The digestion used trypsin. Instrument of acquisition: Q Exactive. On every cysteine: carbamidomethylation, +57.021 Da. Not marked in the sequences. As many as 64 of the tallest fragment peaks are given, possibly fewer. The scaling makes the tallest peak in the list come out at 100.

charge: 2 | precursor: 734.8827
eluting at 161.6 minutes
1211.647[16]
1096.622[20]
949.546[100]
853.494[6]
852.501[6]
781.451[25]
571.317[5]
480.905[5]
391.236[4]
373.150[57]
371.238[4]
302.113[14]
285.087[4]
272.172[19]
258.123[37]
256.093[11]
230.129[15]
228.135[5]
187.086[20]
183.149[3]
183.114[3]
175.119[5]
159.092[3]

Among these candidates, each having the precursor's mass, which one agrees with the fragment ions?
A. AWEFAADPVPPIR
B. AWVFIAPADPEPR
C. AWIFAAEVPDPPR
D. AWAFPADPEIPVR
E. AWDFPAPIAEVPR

The answer is E.

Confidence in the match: 99%
Fragment annotation:
159.092  imm. W
175.119  y1
230.129  a2
258.123  b2
272.172  y2
302.113  int(WD)
371.238  y3
373.150  b3
391.236  y7++
571.317  y5
781.451  y7
852.501  y8
949.546  y9
1096.622  y10
1211.647  y11